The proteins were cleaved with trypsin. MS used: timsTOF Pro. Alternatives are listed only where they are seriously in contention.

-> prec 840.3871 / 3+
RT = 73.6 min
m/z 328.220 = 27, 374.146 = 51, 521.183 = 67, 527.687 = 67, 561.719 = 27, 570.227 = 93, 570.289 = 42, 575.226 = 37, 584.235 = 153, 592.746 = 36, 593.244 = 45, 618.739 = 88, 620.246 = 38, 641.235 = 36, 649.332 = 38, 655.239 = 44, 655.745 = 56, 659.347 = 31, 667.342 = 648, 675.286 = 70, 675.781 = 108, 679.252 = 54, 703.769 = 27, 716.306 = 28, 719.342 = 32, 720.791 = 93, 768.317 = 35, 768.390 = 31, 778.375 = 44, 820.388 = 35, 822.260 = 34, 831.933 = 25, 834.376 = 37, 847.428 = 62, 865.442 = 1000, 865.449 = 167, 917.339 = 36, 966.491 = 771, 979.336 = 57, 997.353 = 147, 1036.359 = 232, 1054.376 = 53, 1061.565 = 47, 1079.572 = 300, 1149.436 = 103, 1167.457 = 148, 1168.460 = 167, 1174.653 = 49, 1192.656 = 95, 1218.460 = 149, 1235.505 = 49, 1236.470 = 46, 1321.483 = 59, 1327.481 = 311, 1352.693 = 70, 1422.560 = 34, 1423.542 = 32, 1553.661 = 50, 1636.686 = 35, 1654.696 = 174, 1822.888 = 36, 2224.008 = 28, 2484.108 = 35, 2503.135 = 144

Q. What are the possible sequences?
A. VC[Carbamidomethyl]NM[Oxidation]GTC[Carbamidomethyl]GTGLC[Carbamidomethyl]LLTPTPPYYK, very high

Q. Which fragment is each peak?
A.
- y7, 865.442
- y8, 966.491
- y5, 667.342
- b12, 1327.481
- y9, 1079.572
- b10-H2O, 1036.359
- b15, 1654.696
- b11 M+1, 1168.460
- b11, 1167.457
- b9, 997.353
- b11-H2O, 1149.436
- y10, 1192.656
- y11, 1352.693
- b4, 521.183
- y7-H2O, 847.428
- b9-H2O, 979.336
- b6, 679.252
- b10, 1054.376
- b3, 374.146
- b14, 1553.661
- y10-H2O, 1174.653
- y9-H2O, 1061.565
- y4, 570.289
- precursor-H2O^3+, 834.376
- y16-H2O, 1822.888
- b15-H2O, 1636.686
- b13-H2O, 1422.560
- b7-NH3, 822.260
- b13-NH3, 1423.542
- int. PTPPYY, 719.342
- y6, 768.390
- int. LLT, 328.220
- y15-H2O^2+, 831.933

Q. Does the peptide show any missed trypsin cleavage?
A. Zero.